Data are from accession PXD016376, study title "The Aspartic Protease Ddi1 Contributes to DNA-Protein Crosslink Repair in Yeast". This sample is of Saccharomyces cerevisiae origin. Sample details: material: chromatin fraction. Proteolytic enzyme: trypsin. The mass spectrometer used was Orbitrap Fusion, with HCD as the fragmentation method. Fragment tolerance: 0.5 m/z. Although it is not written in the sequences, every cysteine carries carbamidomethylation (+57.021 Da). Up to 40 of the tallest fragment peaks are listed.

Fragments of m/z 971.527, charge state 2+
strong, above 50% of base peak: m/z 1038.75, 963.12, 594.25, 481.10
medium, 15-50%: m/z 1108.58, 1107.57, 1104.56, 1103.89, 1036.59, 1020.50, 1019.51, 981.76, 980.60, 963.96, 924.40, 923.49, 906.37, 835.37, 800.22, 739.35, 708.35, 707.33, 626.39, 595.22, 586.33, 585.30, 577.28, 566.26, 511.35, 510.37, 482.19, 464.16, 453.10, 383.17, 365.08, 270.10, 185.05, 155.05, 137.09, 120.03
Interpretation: NDNHIIQAIALLDQLDK(+8.01)
Match probability: 99%
Modifications: a heavy SILAC label on K17 | Monoisotopic mass: 1941.0411 Da | Share of listed intensity explained: 59% | Backbone bonds with an ion: 13 of 16 | Taxon: Saccharomyces cerevisiae | Order not shown by the fragments: N1-N3, A10-L11
Fragment matches:
b4 481.10
b5 594.25
b6 707.33
b4 13C 482.19
y14(2+) 800.22
b5-NH3 577.28
a5 566.26
y9 1036.59
b9 1019.51
y5 626.39
a4 453.10
y6 739.35
y2 270.10
y1-H2O 137.09
b9 13C 1020.50
y10 1107.57
y8 923.49
y4 511.35
b7 835.37
y1 155.05
b8 906.37
y10 13C 1108.58
b4-NH3 464.16
y3 383.17